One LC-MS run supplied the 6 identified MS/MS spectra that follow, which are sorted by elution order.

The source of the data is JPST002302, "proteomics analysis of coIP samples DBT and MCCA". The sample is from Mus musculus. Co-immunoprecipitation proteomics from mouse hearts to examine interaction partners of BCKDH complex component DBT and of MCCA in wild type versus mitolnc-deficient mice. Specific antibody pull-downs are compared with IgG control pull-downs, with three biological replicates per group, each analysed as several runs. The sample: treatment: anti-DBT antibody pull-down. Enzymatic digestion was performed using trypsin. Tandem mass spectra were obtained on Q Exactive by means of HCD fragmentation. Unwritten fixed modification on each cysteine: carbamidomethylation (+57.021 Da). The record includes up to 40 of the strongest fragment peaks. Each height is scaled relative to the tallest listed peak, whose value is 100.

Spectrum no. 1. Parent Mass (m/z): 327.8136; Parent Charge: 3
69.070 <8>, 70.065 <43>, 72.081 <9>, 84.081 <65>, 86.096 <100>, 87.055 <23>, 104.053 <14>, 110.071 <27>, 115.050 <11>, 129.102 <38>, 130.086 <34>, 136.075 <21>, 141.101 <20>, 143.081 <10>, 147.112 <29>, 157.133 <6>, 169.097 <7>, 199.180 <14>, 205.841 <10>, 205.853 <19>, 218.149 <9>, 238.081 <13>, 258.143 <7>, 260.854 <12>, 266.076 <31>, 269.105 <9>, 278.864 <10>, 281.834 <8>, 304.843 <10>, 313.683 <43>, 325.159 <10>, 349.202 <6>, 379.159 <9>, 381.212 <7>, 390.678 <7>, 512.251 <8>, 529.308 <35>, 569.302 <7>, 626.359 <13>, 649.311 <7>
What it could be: {"GGSMHMYAK": 0.99}
Mods: none; Chemical formula: C41H64N12O12S2; Measured neutral mass: 980.419 Da
Peak identities: 147.11 y1; 218.15 y2; 381.21 y3; 512.25 y4; 649.31 y5; 325.16 y5(2+); 390.68 y6(2+); 115.05 b2; 129.10 y1-H2O; 130.09 y1-NH3; 87.06 a2; 84.08 imm K-NH3; 104.05 imm M; 110.07 imm H; 136.08 imm Y

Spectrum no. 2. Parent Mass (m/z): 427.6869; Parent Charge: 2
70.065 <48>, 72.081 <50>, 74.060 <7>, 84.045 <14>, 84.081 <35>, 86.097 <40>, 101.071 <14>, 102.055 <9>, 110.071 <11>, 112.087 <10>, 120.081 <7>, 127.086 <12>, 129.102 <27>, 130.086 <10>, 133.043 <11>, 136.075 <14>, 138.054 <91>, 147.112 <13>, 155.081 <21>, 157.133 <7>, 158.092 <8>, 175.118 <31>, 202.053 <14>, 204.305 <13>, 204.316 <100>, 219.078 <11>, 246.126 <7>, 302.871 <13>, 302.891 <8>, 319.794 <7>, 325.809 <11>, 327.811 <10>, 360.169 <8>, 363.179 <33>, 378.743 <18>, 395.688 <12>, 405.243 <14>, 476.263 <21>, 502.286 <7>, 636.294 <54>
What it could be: {"AM[+15.9949]CIGMR": 0.98}
Mods: oxidation on M2; Chemical formula: C32H59N11O10S3; Measured neutral mass: 853.359 Da
Peak identities: 175.12 y1; 363.18 y3; 476.26 y4; 636.29 y5; 219.08 b2; 158.09 y1-NH3; 155.08 b2-CH4SO; 395.69 precursor-CH4SO(2+); 86.10 imm L/I; 112.09 imm R-NH3; 133.04 imm C(cam)

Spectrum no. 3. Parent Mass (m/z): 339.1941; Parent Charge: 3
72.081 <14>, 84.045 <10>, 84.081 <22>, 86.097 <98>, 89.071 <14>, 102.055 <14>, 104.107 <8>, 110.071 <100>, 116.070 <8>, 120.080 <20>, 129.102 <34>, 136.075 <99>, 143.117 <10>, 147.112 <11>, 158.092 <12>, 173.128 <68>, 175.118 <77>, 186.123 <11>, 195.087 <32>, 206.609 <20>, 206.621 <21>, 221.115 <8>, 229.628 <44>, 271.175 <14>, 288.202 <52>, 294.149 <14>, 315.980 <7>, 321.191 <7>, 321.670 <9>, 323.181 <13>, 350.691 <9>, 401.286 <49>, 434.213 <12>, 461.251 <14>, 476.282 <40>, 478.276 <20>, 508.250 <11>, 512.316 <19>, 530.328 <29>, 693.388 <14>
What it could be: {"HGKYELLR": 0.99}
Mods: none; Chemical formula: C46H74N14O12; Measured neutral mass: 1014.560 Da
Peak identities: 175.12 y1; 288.20 y2; 401.29 y3; 530.33 y4; 693.39 y5; 195.09 b2; 323.18 b3; 158.09 y1-NH3; 271.18 y2-NH3; 512.32 y4-H2O; 186.12 int(GK); 84.05 imm E-H2O; 84.08 imm K-NH3; 86.10 imm L/I; 102.06 imm E; 110.07 imm H; 136.08 imm Y

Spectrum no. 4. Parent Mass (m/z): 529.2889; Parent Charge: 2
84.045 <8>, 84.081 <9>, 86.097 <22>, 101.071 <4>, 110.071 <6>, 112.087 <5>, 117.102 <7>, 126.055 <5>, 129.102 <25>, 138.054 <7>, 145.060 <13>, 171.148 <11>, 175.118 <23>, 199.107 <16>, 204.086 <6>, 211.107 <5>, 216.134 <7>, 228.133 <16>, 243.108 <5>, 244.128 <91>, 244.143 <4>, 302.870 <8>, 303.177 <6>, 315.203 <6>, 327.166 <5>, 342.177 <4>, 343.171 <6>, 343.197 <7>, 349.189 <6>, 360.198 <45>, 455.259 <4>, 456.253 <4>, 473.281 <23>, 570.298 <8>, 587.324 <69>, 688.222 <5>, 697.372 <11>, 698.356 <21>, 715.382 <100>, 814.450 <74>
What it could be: {"SGVVQNIGQR": 0.99}
Mods: none; Chemical formula: C43H76N16O15; Measured neutral mass: 1056.563 Da
Peak identities: 175.12 y1; 303.18 y2; 360.20 y3; 473.28 y4; 587.32 y5; 715.38 y6; 814.45 y7; 145.06 b2; 244.13 b3; 343.20 b4; 343.17 y3-NH3; 456.25 y4-NH3; 570.30 y5-NH3; 698.36 y6-NH3; 216.13 a3; 315.20 a4; 228.13 int(VQ); 243.11 int(QN); 342.18 int(VQN); 455.26 int(VQNI); 84.05 imm Q-NH3; 86.10 imm L/I; 101.07 imm Q; 112.09 imm R-NH3

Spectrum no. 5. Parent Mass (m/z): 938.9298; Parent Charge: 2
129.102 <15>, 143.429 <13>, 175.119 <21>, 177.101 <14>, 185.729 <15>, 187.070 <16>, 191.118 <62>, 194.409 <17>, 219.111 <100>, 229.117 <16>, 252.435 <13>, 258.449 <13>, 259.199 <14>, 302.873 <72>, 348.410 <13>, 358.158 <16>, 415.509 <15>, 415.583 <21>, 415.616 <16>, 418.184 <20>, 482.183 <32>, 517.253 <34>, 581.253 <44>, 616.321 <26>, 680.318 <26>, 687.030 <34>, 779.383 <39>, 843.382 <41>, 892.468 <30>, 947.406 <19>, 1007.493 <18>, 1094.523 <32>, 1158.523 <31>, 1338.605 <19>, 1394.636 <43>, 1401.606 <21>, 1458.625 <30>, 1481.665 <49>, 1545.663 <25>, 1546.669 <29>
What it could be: {"AFISGGGESDIYVVM[+15.9949]CR": 0.99}
Mods: oxidation on M15; Chemical formula: C80H125N21O27S2; Measured neutral mass: 1875.845 Da
Peak identities: 175.12 y1; 482.18 y3; 581.25 y4; 680.32 y5; 843.38 y6; 1158.52 y9; 1401.61 y12; 1458.63 y13; 1545.66 y14; 219.11 b2; 418.18 y3-CH4SO; 517.25 y4-CH4SO; 616.32 y5-CH4SO; 779.38 y6-CH4SO; 892.47 y7-CH4SO; 1007.49 y8-CH4SO; 1094.52 y9-CH4SO; 1394.64 y13-CH4SO; 1481.67 y14-CH4SO; 191.12 a2; 1546.67 y14 13C

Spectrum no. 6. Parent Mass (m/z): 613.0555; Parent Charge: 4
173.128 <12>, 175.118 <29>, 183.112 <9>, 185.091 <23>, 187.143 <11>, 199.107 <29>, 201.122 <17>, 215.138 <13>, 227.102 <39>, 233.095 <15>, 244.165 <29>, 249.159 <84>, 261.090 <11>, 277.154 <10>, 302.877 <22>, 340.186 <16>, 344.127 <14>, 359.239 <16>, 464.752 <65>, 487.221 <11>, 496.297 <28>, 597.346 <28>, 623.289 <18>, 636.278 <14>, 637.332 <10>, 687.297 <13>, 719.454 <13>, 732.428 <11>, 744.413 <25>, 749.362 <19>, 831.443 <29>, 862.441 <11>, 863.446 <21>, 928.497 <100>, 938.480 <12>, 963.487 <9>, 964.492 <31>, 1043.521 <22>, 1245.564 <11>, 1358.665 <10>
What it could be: {"YLPELM[+15.9949]AEKDSLDPSFTHALR": 0.99}
Mods: oxidation on M6; Chemical formula: C109H169N27O35S; Measured neutral mass: 2448.193 Da
Peak identities: 175.12 y1; 359.24 y3; 496.30 y4; 597.35 y5; 744.41 y6; 831.44 y7; 928.50 y8; 464.75 y8(2+); 1043.52 y9; 1358.67 y12; 277.15 b2; 249.16 a2; 173.13 int(SL-CO); 183.11 int(SL-H2O); 185.09 int(PS); 199.11 int(PE-CO); 201.12 int(SL); 227.10 int(PE); 340.19 int(LPE); 487.22 int(PELM[+15.9949]); 687.30 int(PELM[+15.9949]AE)